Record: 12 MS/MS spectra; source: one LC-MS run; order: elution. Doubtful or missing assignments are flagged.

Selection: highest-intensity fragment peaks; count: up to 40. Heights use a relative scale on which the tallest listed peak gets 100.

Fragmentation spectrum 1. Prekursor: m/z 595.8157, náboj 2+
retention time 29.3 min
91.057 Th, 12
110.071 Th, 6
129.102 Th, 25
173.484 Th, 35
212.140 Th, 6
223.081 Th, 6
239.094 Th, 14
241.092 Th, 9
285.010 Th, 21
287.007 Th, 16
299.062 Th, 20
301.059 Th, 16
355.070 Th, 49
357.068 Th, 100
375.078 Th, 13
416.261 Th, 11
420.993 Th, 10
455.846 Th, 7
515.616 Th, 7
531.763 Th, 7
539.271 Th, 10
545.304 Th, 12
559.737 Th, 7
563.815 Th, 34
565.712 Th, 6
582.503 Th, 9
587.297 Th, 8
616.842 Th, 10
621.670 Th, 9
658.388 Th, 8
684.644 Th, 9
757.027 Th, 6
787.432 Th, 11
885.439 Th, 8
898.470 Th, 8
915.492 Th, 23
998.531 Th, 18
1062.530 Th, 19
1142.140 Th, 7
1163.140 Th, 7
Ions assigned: 212.140 [b2-CH4SO] | 416.261 [y3] | 531.763 [y8++] | 545.304 [y4] | 563.815 [precursor-CH4SO++] | 587.297 [precursor-NH3++] | 658.388 [y5] | 787.432 [y6] | 898.470 [y7-NH3] | 915.492 [y7] | 998.531 [y8-CH4SO] | 1062.530 [y8]
Shortlist: {"KM[+15.9949]QELEQRL": 0.99}

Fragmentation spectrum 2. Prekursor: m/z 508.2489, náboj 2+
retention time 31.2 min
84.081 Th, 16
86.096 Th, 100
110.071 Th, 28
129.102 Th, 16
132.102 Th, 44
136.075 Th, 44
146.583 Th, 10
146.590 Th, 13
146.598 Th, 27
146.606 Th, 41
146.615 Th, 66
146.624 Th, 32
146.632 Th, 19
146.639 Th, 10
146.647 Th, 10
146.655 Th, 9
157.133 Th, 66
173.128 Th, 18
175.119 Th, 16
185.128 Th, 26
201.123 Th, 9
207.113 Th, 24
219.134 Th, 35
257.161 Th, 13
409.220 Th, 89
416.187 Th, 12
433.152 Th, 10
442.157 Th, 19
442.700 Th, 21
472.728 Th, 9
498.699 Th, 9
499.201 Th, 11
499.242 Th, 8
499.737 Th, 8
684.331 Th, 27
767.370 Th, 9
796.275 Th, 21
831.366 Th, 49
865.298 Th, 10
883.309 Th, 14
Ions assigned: 86.096 [immonium L/I] | 110.071 [immonium H] | 132.102 [y1] | 157.133 [a2] | 185.128 [b2] | 416.187 [y7++] | 442.700 [b8++] | 472.728 [y8++] | 499.242 [precursor-H2O++] | 499.737 [precursor-NH3++] | 684.331 [y6] | 767.370 [y7-CH4SO] | 831.366 [y7]
Shortlist: {"ALM[+15.9949]GTHQEL": 0.80, "ALNEHMTSL": 0.10, "something else": 0.10}
Another sequence also explains some of the peaks.

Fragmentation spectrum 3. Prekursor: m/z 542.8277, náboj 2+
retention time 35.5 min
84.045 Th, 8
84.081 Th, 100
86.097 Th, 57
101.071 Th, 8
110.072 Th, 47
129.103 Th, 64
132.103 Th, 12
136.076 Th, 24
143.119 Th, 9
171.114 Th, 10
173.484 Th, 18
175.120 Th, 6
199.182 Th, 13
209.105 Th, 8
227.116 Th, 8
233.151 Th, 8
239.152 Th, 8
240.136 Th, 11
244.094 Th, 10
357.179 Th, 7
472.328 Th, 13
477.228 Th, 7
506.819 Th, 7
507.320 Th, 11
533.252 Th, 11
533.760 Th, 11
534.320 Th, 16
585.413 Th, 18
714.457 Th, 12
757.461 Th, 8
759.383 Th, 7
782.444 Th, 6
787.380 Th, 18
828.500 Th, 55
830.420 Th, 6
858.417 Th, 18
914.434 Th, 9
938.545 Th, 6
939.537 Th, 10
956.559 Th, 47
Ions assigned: 84.045 [immonium E-H2O] | 84.081 [immonium K-NH3] | 86.097 [immonium L/I] | 101.071 [immonium Q] | 239.152 [b2-H2O] | 240.136 [b2-NH3] | 357.179 [int. NEI] | 472.328 [y4] | 534.320 [precursor-NH3++] | 585.413 [y5] | 714.457 [y6] | 828.500 [y7] | 938.545 [y8-H2O] | 939.537 [y8-NH3] | 956.559 [y8]
Shortlist: {"KQNEIILRA": 0.99}

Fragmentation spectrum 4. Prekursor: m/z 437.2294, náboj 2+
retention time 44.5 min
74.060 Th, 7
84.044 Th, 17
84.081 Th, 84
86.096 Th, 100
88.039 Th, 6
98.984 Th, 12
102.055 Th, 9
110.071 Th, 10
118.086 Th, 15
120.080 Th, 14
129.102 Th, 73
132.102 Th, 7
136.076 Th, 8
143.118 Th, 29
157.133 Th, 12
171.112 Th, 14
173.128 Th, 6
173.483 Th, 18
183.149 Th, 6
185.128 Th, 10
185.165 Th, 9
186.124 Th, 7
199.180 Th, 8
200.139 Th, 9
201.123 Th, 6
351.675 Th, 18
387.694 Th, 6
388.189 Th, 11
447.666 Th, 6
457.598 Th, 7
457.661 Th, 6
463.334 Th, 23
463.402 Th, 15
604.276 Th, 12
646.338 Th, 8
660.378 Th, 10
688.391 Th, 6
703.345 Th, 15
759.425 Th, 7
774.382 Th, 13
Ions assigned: no ion series assigned
Shortlist: unknown

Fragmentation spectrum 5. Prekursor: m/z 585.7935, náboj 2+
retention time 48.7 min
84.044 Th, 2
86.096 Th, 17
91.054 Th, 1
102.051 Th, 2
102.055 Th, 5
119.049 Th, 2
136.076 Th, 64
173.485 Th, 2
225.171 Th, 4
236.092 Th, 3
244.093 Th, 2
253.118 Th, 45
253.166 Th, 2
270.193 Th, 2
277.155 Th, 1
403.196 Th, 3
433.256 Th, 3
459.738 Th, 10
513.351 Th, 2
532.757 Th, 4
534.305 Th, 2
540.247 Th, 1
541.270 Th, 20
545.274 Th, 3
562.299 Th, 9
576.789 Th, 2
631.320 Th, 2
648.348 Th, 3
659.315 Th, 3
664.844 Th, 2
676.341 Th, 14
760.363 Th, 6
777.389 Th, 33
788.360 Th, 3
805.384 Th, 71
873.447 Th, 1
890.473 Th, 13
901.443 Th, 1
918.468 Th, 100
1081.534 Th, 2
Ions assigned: no ion series assigned
Shortlist: no reliable match

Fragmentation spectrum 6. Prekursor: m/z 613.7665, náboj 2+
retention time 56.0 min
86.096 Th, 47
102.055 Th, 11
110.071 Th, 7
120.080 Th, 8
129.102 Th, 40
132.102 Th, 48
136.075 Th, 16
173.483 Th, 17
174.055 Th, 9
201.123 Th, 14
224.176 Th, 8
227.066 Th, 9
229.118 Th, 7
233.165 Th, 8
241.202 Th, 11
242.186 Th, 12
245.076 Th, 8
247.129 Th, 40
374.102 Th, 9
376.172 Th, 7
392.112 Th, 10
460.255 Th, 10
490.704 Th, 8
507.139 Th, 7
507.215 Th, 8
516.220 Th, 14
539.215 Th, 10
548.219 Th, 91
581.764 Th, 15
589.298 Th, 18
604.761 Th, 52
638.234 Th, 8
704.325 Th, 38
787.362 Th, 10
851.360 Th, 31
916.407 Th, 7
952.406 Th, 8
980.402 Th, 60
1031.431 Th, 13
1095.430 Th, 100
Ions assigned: no ion series assigned
Shortlist: unknown

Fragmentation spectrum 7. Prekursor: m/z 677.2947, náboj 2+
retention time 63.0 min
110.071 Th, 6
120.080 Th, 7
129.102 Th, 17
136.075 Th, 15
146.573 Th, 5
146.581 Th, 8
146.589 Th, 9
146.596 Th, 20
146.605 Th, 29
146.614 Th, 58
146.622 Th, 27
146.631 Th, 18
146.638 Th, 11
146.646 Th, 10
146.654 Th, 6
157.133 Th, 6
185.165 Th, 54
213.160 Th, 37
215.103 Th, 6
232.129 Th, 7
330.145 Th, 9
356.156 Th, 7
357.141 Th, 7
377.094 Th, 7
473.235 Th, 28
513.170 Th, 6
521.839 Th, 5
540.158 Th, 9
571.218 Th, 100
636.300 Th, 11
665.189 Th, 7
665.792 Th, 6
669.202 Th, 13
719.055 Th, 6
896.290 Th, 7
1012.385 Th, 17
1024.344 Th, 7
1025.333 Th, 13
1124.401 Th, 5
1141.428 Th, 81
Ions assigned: no ion series assigned
Shortlist: unidentified

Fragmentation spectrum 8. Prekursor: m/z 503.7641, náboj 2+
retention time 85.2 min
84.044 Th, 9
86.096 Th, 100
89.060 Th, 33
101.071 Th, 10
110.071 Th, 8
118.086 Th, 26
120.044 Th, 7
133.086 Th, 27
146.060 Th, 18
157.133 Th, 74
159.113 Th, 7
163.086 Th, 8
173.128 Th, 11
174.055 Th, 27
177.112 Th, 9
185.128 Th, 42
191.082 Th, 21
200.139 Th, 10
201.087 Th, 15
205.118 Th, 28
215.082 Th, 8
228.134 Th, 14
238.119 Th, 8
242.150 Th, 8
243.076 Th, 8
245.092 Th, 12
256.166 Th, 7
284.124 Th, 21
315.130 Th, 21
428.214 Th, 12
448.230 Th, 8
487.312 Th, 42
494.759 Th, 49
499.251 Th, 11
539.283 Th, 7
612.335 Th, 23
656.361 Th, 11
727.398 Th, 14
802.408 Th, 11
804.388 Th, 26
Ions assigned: 84.044 [immonium Q-NH3] | 86.096 [immonium L/I] | 101.071 [immonium Q] | 118.086 [y1] | 157.133 [a2] | 185.128 [b2] | 200.139 [int. LN-CO] | 228.134 [int. LN] | 315.130 [int. DQA] | 428.214 [b4] | 494.759 [precursor-H2O++] | 499.251 [b5] | 612.335 [b6] | 804.388 [y7-H2O]
Shortlist: {"ALDQALNYV": 0.85, "something else": 0.15}

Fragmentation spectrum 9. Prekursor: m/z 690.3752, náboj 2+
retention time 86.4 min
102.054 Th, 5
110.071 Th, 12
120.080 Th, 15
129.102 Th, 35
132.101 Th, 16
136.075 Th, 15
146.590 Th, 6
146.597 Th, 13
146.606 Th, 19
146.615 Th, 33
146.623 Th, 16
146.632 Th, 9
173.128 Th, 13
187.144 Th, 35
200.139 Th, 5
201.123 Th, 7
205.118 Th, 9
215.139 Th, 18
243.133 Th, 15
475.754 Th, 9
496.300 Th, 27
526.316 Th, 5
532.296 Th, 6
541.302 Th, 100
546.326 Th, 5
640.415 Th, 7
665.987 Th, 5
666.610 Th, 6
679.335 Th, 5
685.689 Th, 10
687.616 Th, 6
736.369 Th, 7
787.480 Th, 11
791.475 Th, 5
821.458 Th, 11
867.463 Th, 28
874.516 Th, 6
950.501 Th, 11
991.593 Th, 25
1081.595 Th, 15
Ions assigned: no ion series assigned
Shortlist: none found

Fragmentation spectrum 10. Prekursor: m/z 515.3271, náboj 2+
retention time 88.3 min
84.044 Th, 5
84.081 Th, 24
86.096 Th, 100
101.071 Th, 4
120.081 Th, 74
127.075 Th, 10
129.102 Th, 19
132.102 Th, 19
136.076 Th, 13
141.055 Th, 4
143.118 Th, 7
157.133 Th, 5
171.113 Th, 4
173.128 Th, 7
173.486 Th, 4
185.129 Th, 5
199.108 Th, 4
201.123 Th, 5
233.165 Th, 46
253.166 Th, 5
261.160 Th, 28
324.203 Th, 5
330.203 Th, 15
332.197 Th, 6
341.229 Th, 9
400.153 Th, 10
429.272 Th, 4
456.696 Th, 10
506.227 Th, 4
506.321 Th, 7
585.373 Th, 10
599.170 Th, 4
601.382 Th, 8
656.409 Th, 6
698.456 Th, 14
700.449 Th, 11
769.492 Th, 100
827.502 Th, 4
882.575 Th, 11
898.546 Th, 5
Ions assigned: 86.096 [immonium L/I] | 120.081 [immonium F] | 132.102 [y1] | 157.133 [int. LA-CO] | 185.129 [int. LA] | 201.123 [y2-H2O] | 233.165 [a2] | 261.160 [b2] | 332.197 [b3] | 506.321 [precursor-H2O++] | 698.456 [y6] | 769.492 [y7] | 882.575 [y8] | 898.546 [b8]
Shortlist: {"FLAPRLLSL": 0.80, "something else": 0.20}

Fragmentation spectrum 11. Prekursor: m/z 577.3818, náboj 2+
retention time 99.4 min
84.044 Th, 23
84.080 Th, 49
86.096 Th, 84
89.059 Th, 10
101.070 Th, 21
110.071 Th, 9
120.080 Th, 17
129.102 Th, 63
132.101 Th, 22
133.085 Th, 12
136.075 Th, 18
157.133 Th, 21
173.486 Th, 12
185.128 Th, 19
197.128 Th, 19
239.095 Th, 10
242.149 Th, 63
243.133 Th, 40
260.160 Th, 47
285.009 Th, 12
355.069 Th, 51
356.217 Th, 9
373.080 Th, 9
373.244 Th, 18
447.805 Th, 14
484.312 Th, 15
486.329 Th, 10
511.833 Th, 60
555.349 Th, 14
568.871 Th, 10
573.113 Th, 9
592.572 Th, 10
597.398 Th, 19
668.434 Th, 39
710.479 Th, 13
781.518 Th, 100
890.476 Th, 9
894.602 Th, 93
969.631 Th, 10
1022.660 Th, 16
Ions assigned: 84.044 [immonium E-H2O] | 84.080 [immonium K-NH3] | 86.096 [immonium L/I] | 101.070 [immonium Q] | 132.101 [y1] | 157.133 [a2] | 185.128 [b2] | 242.149 [y2-H2O] | 243.133 [y2-NH3] | 260.160 [y2] | 356.217 [y3-NH3] | 373.244 [y3] | 447.805 [b8++] | 484.312 [int. LLKE] | 486.329 [y4] | 511.833 [b9++] | 555.349 [b5] | 568.871 [precursor-NH3++] | 668.434 [b6] | 781.518 [b7] | 894.602 [b8] | 969.631 [y8] | 1022.660 [b9]
Shortlist: {"ALLKELLIQI": 0.98}

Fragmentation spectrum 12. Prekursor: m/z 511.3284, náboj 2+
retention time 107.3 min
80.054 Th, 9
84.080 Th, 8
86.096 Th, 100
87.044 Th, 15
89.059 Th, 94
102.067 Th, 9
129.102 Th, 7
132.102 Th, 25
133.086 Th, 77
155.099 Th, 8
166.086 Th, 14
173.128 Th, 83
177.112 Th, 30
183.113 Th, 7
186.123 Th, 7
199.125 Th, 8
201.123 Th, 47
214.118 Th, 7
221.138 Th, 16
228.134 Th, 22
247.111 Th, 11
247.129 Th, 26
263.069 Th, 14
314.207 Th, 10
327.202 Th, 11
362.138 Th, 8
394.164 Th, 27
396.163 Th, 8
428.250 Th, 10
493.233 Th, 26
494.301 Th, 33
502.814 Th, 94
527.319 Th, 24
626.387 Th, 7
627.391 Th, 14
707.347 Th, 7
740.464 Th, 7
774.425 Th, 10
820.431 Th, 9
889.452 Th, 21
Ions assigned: no ion series assigned
Shortlist: none found
Seems to contain ions of: SLLNVVM[+15.9949]DL/2 at m/z 510.28, with 132.102 [y1] | 201.123 [b2] | 247.129 [y2] | 314.207 [b3] | 394.164 [y3] | 428.250 [b4] | 493.233 [y4] | 527.319 [b5] | 626.387 [b6]

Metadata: This sample is of Homo sapiens origin. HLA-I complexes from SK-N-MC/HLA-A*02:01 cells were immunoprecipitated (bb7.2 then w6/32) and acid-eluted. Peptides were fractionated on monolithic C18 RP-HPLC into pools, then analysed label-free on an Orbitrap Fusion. The sample: run type: fraction series; strain: SK-N-MC expressing HLA-A*02:01; material: cells; health: Ewing sarcoma; treatment: interferon gamma; dose: 100 IU/mL; time: 24 h; extract: HLA class I peptides (bb7.2 immunoprecipitation); fraction: 6. The peptides were measured without protease digestion. Data were collected with HCD fragmentation on Orbitrap Fusion.